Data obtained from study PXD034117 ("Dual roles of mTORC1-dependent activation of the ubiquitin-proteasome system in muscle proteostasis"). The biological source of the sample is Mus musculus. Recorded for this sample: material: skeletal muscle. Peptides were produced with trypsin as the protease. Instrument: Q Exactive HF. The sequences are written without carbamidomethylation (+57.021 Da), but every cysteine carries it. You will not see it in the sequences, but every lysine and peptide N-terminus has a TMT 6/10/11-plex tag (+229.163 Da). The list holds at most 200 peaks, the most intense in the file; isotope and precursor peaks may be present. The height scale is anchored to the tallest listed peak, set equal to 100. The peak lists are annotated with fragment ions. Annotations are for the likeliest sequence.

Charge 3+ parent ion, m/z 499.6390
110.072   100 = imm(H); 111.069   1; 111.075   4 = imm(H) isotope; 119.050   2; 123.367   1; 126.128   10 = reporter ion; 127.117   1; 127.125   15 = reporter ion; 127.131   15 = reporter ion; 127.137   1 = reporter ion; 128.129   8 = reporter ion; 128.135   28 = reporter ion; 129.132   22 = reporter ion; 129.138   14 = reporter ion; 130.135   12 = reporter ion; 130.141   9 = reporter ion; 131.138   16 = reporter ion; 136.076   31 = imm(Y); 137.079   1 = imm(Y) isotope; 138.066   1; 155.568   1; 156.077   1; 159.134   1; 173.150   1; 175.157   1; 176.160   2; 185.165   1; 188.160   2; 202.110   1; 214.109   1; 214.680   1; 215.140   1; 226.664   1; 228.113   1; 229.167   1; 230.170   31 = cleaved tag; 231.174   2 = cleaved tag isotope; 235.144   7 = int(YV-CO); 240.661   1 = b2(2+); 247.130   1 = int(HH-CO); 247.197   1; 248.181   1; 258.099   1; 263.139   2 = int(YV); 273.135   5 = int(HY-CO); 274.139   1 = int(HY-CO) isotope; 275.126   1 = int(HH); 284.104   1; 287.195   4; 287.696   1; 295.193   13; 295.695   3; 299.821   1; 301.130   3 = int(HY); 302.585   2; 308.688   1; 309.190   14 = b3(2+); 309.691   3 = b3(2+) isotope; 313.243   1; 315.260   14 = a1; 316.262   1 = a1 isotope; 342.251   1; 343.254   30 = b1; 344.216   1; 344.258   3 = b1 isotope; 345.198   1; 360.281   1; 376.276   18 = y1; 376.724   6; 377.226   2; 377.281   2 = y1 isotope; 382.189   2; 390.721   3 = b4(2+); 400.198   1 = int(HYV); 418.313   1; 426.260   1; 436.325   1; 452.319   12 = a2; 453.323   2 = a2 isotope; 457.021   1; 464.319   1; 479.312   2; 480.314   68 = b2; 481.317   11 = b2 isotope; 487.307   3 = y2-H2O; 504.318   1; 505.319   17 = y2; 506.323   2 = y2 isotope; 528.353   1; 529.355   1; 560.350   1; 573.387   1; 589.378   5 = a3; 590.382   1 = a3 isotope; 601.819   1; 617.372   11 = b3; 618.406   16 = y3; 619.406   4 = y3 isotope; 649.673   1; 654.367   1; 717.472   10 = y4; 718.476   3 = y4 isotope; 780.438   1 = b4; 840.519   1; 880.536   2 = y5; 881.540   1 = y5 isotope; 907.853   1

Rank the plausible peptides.
IHHYVIEK
Probability correct: 0.99
Other contenders: none in contention